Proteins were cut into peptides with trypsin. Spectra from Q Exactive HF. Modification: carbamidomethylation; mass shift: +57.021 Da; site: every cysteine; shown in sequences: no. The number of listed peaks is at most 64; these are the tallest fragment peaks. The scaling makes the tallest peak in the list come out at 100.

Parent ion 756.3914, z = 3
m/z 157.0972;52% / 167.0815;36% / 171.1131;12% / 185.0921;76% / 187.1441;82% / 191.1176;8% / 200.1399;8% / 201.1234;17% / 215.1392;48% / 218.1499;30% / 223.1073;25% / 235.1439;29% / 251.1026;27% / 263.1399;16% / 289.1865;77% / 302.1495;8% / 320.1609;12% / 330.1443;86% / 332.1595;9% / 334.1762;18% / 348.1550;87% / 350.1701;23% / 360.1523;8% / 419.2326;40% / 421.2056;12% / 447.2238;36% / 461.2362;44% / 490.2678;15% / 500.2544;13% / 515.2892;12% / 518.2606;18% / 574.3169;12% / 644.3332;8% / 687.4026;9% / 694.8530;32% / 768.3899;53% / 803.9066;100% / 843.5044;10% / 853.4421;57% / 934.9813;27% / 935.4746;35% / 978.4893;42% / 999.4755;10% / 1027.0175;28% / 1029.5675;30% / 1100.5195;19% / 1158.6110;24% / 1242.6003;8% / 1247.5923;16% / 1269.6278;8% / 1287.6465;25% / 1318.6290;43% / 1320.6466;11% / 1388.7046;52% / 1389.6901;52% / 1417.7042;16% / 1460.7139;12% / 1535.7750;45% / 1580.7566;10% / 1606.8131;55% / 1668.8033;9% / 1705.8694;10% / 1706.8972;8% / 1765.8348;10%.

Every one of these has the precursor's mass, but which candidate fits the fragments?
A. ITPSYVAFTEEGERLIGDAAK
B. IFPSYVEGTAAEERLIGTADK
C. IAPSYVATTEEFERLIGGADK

ITPSYVAFTEEGERLIGDAAK (A). In terms of matched b and y ions, the counts are 24 for A, 0 for B and 1 for C.

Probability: 0.99
Marked peaks:
157.10 internal PS-CO
167.08 internal PS-H2O
171.11 internal VA
185.09 internal PS
187.14 a2
200.14 y2-H2O
201.12 y2-NH3
215.14 b2
218.15 y2
223.11 internal SY-CO
235.14 internal YV-CO
251.10 internal SY
263.14 internal YV
289.19 y3
302.15 internal AFT-H2O
320.16 internal AFT
330.14 internal PSY-H2O
332.16 internal SYV-H2O
334.18 internal YVA
348.16 internal PSY
350.17 internal SYV
421.21 internal SYVA
447.22 internal PSYV
461.24 y5
515.29 y10²⁺
518.26 internal PSYVA
574.32 y6
644.33 y12²⁺
687.40 y7
694.85 y13²⁺
768.39 y14²⁺
803.91 y15²⁺
843.50 y8
853.44 y16²⁺
934.98 y17²⁺
935.47 y17²⁺ M+1
978.49 y18²⁺
1027.02 y19²⁺
1029.57 y10
1158.61 y11
1287.65 y12
1388.70 y13
1535.78 y14
1580.76 b14
1606.81 y15
1705.87 y16